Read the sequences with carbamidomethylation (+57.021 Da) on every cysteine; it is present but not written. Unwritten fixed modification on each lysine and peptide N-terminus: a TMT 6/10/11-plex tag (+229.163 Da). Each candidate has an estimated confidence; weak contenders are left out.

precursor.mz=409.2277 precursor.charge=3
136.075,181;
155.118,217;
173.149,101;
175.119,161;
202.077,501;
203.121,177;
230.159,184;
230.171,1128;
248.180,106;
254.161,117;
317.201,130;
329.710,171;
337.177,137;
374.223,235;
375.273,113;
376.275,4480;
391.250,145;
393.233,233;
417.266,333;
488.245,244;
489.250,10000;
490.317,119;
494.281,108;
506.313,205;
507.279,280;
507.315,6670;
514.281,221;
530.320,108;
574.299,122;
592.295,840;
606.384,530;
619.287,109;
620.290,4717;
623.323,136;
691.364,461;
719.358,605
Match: SGDMVMK
ID confidence: high
Competing matches: none in contention
Mods: only the fixed ones
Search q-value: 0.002
Observed mass: 1224.661 Da
Residues the ladder does not order: none
Ion assignments: 230.17 (whole tag) | 254.16 (y2++) | 317.20 (b1) | 374.22 (b2) | 376.28 (y1) | 489.25 (b3) | 507.32 (y2) | 592.30 (a4) | 606.38 (y3) | 620.29 (b4) | 691.36 (a5) | 719.36 (b5)

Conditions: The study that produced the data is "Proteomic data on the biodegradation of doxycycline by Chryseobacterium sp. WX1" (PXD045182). Derived from Chryseobacterium sp. P567. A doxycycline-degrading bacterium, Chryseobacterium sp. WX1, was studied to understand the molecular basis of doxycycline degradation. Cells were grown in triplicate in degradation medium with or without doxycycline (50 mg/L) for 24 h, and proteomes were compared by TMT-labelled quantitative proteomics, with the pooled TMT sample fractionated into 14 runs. Sample conditions: strain: WX1; material: cells; time: 24 h; medium: doxycycline degradation medium. The proteins underwent trypsin digestion. Precursors were fragmented using HCD; instrument: Orbitrap Exploris 480.